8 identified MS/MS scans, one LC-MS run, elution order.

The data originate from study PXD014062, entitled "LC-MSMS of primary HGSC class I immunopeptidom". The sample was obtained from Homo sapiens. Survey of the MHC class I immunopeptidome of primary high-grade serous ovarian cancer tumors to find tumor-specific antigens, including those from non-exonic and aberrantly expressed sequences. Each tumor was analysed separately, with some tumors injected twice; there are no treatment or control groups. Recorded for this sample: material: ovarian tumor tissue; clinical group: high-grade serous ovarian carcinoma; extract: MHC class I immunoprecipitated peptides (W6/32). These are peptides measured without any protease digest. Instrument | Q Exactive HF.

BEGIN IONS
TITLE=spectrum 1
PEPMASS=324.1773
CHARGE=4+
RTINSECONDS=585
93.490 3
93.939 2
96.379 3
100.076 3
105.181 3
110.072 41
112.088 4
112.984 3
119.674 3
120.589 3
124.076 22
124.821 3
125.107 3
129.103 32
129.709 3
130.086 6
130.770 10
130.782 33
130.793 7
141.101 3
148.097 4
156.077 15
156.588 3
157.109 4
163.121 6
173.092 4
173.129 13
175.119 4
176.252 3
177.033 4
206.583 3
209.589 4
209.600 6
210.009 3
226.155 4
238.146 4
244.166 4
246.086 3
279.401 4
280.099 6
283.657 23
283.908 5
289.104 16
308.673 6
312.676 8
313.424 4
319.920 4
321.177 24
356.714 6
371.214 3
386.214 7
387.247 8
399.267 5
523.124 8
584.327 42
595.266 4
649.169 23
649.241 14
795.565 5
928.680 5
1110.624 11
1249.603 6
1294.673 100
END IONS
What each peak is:
m/z 156.077: y1
m/z 157.109: b2²⁺
m/z 584.327: b5
m/z 321.177: b6²⁺
m/z 283.657: b5-H2O²⁺
m/z 319.920: precursor-NH3⁴⁺
m/z 110.072: immonium H
m/z 112.088: immonium R-NH3
Candidates, best first:
* RRVGDGVQRNH | 0.90

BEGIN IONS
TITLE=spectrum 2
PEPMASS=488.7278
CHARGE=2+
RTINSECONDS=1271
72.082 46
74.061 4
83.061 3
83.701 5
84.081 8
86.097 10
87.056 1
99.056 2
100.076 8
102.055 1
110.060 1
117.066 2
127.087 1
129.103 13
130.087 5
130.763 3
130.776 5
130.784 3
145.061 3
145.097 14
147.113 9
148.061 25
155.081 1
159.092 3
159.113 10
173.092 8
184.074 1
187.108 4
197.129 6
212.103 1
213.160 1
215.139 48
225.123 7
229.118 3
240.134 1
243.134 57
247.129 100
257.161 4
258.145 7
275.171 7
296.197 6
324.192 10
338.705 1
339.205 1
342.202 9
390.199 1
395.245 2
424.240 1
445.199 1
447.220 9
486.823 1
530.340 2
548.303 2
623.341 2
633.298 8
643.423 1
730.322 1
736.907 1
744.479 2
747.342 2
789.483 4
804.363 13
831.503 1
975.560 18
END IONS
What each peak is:
m/z 147.113: y1
m/z 275.171: y2
m/z 390.199: y3
m/z 447.220: y4
m/z 633.298: y5
m/z 747.342: y6
m/z 804.363: y7
m/z 173.092: b2
m/z 129.103: y1-H2O
m/z 130.087: y1-NH3
m/z 257.161: y2-H2O
m/z 258.145: y2-NH3
m/z 730.322: y6-NH3
m/z 155.081: b2-H2O
m/z 212.103: b3-H2O
m/z 145.097: a2
m/z 74.061: immonium T
m/z 84.081: immonium K-NH3
m/z 87.056: immonium N
m/z 159.092: immonium W
Candidates, best first:
* ATGNWGDQK | 0.99

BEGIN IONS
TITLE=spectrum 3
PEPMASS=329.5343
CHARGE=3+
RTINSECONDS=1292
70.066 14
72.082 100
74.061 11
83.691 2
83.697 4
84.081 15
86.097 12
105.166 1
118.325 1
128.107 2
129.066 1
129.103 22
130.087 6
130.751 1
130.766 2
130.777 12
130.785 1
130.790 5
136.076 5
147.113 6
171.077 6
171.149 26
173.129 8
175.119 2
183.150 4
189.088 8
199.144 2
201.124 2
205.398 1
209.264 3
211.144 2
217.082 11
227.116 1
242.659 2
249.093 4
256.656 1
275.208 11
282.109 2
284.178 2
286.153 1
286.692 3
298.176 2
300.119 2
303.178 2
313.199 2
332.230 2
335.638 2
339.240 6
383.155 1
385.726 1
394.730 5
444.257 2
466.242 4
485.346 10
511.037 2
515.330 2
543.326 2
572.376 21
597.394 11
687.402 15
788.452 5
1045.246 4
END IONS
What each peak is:
m/z 147.113: y1
m/z 74.061: y1²⁺
m/z 275.208: y2
m/z 485.346: y4
m/z 572.376: y5
m/z 286.692: y5²⁺
m/z 687.402: y6
m/z 788.452: y7
m/z 394.730: y7²⁺
m/z 199.144: b2
m/z 129.103: y1-H2O
m/z 130.087: y1-NH3
m/z 385.726: y7-H2O²⁺
m/z 171.149: a2
m/z 173.129: internal-VT-CO
m/z 183.150: internal-PI-CO
m/z 189.088: internal-TD-CO
m/z 201.124: internal-VT
m/z 211.144: internal-PI
m/z 217.082: internal-TD
m/z 282.109: internal-DSP-H2O
m/z 298.176: internal-SPI
m/z 300.119: internal-DSP
m/z 339.240: internal-PIK
m/z 70.066: immonium P
m/z 72.082: immonium V
m/z 84.081: immonium K-NH3
m/z 86.097: immonium L/I
Candidates, best first:
* VVTDSPIKK | 0.99

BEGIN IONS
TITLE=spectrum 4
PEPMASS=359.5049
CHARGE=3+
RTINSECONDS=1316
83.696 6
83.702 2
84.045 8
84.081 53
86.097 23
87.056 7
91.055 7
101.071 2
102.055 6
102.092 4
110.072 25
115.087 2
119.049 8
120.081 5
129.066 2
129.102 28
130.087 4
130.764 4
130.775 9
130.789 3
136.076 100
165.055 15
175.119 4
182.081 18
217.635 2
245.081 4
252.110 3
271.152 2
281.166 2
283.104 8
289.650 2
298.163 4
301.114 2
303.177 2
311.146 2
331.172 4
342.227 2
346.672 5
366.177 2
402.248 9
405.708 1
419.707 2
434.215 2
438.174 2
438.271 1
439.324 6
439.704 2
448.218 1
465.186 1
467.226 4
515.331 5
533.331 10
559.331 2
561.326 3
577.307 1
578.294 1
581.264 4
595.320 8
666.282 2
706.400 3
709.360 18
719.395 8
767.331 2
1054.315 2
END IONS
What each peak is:
m/z 182.081: y1
m/z 595.320: b5
m/z 298.163: b5²⁺
m/z 709.360: b6
m/z 419.707: b7²⁺
m/z 448.218: b8²⁺
m/z 577.307: b5-H2O
m/z 578.294: b5-NH3
m/z 289.650: b5-NH3²⁺
m/z 346.672: b6-NH3²⁺
m/z 439.704: b8-NH3²⁺
m/z 252.110: internal-HN
m/z 283.104: internal-NEG-H2O
m/z 301.114: internal-NEG
m/z 366.177: internal-DLH
m/z 438.174: internal-HNEG
m/z 467.226: internal-TDLH
m/z 84.045: immonium E-H2O
m/z 84.081: immonium K-NH3
m/z 86.097: immonium L/I
m/z 87.056: immonium N
m/z 102.055: immonium E
m/z 110.072: immonium H
m/z 136.076: immonium Y
Candidates, best first:
* KTDLHNEGY | 0.99

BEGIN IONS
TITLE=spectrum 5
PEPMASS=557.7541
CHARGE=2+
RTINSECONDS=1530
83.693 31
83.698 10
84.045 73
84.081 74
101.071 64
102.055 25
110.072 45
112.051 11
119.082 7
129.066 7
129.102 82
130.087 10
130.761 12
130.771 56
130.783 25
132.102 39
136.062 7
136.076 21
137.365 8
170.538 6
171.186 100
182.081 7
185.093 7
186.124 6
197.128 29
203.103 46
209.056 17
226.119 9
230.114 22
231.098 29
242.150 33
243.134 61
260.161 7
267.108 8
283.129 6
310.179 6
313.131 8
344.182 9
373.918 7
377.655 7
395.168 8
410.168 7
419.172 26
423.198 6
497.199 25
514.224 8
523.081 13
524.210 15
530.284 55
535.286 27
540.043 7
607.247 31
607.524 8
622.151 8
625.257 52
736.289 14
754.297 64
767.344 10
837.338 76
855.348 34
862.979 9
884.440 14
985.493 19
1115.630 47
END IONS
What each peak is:
m/z 132.102: y1
m/z 260.161: y2
m/z 231.098: b2
m/z 497.199: b4
m/z 625.257: b5
m/z 313.131: b5²⁺
m/z 754.297: b6
m/z 377.655: b6²⁺
m/z 855.348: b7
m/z 242.150: y2-H2O
m/z 243.134: y2-NH3
m/z 344.182: y3-NH3
m/z 607.247: b5-H2O
m/z 736.289: b6-H2O
m/z 837.338: b7-H2O
m/z 419.172: b7-H2O²⁺
m/z 203.103: a2
m/z 395.168: internal-EHQ
m/z 524.210: internal-EEHQ
m/z 84.045: immonium E-H2O
m/z 101.071: immonium Q
m/z 102.055: immonium E
m/z 110.072: immonium H
Candidates, best first:
* TEEHQETQL | 0.99

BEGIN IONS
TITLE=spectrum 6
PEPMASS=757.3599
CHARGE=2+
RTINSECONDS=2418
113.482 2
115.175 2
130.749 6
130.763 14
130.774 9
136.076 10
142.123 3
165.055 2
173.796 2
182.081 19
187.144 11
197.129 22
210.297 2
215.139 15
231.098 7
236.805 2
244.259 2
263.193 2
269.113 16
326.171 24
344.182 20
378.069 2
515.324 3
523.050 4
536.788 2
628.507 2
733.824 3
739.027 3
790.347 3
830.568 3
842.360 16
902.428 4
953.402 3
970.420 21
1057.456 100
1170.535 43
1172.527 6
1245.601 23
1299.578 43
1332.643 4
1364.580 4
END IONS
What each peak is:
m/z 182.081: y1
m/z 269.113: y2
m/z 842.360: y7
m/z 970.420: y8
m/z 1057.456: y9
m/z 1170.535: y10
m/z 1299.578: y11
m/z 215.139: b2
m/z 344.182: b3
m/z 1245.601: b11
m/z 1332.643: b12
m/z 953.402: y8-NH3
m/z 197.129: b2-H2O
m/z 326.171: b3-H2O
m/z 187.144: a2
m/z 231.098: internal-TE
m/z 136.076: immonium Y
Candidates, best first:
* LTELSQNRSSESY | 0.99

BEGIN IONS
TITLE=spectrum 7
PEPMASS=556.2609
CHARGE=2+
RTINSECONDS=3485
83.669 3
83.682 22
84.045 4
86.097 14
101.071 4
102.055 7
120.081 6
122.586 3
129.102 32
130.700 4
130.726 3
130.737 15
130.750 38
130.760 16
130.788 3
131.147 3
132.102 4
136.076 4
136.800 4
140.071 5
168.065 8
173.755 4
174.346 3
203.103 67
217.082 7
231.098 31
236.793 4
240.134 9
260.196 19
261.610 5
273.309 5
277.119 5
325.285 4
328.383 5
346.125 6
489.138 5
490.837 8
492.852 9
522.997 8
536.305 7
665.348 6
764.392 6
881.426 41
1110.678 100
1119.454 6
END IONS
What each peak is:
m/z 132.102: y1
m/z 260.196: y2
m/z 536.305: y4
m/z 665.348: y5
m/z 881.426: y7
m/z 231.098: b2
m/z 203.103: a2
m/z 346.125: internal-ESE
m/z 84.045: immonium E-H2O
m/z 86.097: immonium L/I
m/z 102.055: immonium E
m/z 120.081: immonium F
Candidates, best first:
* TESEEFEKL | 0.99

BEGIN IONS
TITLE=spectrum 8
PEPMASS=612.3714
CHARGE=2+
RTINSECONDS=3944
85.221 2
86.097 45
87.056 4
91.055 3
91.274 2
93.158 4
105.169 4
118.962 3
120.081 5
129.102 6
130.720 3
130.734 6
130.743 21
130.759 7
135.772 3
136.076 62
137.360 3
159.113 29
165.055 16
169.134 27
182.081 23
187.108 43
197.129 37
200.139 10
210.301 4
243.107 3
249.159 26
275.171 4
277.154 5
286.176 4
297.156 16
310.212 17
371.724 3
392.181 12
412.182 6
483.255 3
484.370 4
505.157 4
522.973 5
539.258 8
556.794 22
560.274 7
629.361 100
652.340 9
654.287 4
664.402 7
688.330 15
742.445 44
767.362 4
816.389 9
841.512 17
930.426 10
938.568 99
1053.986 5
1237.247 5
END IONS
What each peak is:
m/z 275.171: y2
m/z 629.361: y6
m/z 742.445: y7
m/z 371.724: y7²⁺
m/z 841.512: y8
m/z 938.568: y9
m/z 187.108: b2
m/z 286.176: b3
m/z 129.102: y1-H2O
m/z 159.113: a2
m/z 169.134: internal-VP-CO
m/z 197.129: internal-VP
m/z 310.212: internal-PVL
m/z 483.255: internal-PSAVQ
m/z 86.097: immonium L/I
Candidates, best first:
* SVVPVLPSAVQK | 0.99